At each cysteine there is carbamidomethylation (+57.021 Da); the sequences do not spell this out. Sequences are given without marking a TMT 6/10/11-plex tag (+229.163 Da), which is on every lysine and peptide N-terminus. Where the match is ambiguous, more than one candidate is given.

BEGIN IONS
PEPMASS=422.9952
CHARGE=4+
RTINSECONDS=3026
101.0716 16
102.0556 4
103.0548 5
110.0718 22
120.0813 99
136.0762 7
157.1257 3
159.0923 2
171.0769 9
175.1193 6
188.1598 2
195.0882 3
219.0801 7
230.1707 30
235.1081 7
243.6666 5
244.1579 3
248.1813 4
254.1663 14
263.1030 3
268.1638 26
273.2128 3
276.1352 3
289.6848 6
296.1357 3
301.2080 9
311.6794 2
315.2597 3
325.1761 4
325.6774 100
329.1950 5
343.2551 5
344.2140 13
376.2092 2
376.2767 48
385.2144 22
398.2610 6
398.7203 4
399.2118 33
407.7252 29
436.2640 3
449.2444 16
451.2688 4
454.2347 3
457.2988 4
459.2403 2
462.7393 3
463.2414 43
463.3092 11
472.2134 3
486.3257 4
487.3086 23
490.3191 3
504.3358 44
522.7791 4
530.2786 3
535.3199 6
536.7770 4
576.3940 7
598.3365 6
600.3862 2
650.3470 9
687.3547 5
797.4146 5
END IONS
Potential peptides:
1. APHDFQFIQK, probability 99%
Formula: C74[13C]8H123N17[15N]2O19; Precursor mass error: +3.9 ppm; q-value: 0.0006; Protein's organism: Oreochromis niloticus; Neutral mass: 1687.952 Da
Labelled peaks:
376.28	y_1 +K
504.34	y_2 +Q
301.21	b_1 +A
398.26	b_2 +P
535.32	b_3 +H
268.16	b_3 2+
650.35	b_4 +D
325.68	b_4 2+
797.41	b_5 +F
399.21	b_5 2+
463.24	b_6 2+ +Q
536.78	b_7 2+ +F
486.33	y_2-H2O
487.31	y_2-NH3
244.16	y_2-NH3 2+
454.23	b_6-H2O 2+
273.21	a_1
235.11	int. DF-CO
263.10	int. DF
276.14	int. FQ
101.07	immonium Q
110.07	immonium H
120.08	immonium F
230.17	tag ion

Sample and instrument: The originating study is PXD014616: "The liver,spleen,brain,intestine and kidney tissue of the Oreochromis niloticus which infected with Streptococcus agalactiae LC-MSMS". Species: Oreochromis niloticus niloticus. Conditions of this sample: fraction: 5. Digestion protease: trypsin. Run on Q Exactive, fragmented with HCD.